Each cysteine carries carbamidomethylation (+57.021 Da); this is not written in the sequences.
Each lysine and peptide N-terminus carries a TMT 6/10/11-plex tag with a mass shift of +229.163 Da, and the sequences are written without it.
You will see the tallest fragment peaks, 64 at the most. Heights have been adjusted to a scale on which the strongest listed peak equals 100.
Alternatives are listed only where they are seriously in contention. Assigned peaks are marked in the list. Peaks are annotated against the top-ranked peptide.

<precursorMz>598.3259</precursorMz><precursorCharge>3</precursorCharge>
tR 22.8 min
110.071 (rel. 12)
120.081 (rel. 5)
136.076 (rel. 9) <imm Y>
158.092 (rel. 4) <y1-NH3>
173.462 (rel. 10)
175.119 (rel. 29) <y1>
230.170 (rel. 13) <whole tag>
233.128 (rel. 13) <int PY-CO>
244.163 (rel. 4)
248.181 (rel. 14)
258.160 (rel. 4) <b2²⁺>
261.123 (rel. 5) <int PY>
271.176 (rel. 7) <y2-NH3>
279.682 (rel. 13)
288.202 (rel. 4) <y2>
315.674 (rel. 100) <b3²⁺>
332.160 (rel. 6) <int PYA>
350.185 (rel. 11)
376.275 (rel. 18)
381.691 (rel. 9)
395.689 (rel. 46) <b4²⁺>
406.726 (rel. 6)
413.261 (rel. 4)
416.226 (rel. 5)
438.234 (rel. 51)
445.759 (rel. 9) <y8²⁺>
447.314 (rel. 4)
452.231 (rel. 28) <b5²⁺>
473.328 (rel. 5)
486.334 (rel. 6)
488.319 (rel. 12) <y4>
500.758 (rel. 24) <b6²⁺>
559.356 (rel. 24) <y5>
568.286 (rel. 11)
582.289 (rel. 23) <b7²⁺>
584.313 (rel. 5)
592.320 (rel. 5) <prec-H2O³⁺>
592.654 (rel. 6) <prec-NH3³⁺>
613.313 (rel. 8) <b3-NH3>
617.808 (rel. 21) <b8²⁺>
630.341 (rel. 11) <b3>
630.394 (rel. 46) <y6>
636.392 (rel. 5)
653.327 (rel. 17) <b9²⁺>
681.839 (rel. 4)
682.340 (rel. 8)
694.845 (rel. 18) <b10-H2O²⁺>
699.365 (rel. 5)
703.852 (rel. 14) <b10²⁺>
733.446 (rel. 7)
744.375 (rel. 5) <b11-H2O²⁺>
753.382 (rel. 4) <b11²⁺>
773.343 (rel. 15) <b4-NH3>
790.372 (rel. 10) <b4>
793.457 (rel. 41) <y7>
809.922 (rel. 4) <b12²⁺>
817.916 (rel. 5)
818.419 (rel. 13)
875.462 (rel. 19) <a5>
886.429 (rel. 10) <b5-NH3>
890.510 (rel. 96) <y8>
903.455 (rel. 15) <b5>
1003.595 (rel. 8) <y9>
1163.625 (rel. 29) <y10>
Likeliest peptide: REDCLPYAATVLR (0.99)
Calculated monoisotopic mass: 1791.9504 Da | Precursor mass error: +3.0 ppm | Bonds covered: 11 of 12 | Organism: Homo sapiens | Order taken from the database: R1-E2

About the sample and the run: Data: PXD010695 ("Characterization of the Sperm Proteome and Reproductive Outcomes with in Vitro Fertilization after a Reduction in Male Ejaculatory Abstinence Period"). The biological source of the sample is Homo sapiens. Protein cleavage by trypsin. The instrument was Orbitrap Fusion, and the fragmentation method was HCD.